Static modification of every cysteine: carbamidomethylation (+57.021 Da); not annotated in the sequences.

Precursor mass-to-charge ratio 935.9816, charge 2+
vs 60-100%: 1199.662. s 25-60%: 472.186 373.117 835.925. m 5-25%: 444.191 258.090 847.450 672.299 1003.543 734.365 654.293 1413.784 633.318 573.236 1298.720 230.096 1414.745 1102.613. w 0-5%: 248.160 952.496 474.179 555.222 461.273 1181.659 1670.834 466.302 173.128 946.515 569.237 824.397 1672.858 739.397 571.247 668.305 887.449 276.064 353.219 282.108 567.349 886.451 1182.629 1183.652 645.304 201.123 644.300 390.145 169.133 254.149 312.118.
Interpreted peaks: a2 = 173.128, b2 = 201.123, PC-CO internal = 230.096, y2 = 248.160, PVG internal = 254.149, PC internal = 258.090, CD internal = 276.064, VPVG internal = 353.219, PCD internal = 373.117, y4 = 461.273, PVGVI internal = 466.302, PCDV internal = 472.186, b5-H2O = 555.222, PVGVIT internal = 567.349, PCDVP internal = 569.237, b5 = 573.236, y6 = 633.318, b6-H2O = 654.293, PCDVPV internal = 668.305, b6 = 672.299, y7 = 734.365, y16(2+) = 835.925, y8 = 847.450, y17(2+) = 886.451, y9 = 946.515, y10 = 1003.543, y11 = 1102.613, y12-H2O = 1181.659, y12-NH3 = 1182.629, y12 = 1199.662, y13 = 1298.720, y14 = 1413.784, y16 = 1670.834
Rank 1: VTPCDVPVGVITGDNVTK [high]
Modifications: only the fixed ones
Precursor error: -1.1 ppm
Cleavages seen: 13 of 17
From protein: fructose-bisphosphate aldolase (THAPSDRAFT_270288, B8C631)
Observed mass: 1869.949 Da

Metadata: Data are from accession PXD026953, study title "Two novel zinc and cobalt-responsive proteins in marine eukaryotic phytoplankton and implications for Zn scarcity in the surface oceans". Conditions of this sample: organism: Thalassiosira pseudonana; strain: CCMP1335; material: whole cells; treatment: zinc added (no cobalt); time: log phase; medium: EDTA-buffered trace metal seawater medium. The proteins had been digested by trypsin. Mass spectrometer: Q Exactive.